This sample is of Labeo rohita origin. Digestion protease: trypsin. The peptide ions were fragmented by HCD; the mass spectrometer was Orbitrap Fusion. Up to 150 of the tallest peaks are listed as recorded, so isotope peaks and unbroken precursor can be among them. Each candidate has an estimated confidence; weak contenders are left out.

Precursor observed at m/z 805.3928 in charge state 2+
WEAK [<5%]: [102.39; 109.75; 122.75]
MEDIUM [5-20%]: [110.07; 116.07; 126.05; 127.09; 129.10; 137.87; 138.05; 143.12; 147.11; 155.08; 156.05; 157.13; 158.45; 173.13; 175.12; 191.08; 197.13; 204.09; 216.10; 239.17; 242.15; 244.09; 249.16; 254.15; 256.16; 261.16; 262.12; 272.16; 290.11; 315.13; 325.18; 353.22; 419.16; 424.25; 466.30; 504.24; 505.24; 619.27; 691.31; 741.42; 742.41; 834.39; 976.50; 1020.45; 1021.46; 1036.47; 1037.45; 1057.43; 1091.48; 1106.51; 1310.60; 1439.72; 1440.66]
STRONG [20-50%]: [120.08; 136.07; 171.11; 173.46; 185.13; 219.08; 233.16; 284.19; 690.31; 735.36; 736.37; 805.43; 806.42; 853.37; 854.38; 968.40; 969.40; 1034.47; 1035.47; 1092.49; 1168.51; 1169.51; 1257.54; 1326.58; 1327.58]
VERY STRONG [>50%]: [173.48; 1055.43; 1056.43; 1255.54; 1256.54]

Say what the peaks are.
y_1 +R at 175.12; y_4 +NSE at 505.24; y_5 +N at 619.27; y_6 +A at 690.31; y_7 +Y at 853.37; y_8 +D at 968.40; y_9 +S at 1055.43; y_10 +L at 1168.51; y_11 +S at 1255.54; y_12 +A at 1326.58; b_2 +VA at 171.11; b_3 +L at 284.19; b_5-H2O at 424.25; a_2 at 143.12; int AL-CO at 157.13; int AL at 185.13; int LAS-H2O at 254.15; int ALA at 256.16; int LAS at 272.16; Imm-Y at 136.07; y_6 M+1 at 691.31; y_7 M+1 at 854.38; y_8 M+1 at 969.40; y_9 M+1 at 1056.43; y_9 M+2 at 1057.43; y_10 M+1 at 1169.51; y_11 M+1 at 1256.54; y_11 M+2 at 1257.54; y_12 M+1 at 1327.58

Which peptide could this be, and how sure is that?
VALASLSDYANNSER
Assignment confidence: high, 99%

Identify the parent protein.
Interferon-induced protein with tetratricopeptide repeats 1 (H4Q32_011002, A0ABQ8LV83), residues 599 to 613.

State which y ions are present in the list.
y1, y4, y5, y6, y7, y8, y9, y10, y11 and y12.

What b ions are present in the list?
b2 and b3.

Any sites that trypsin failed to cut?
Missed cleavages: none.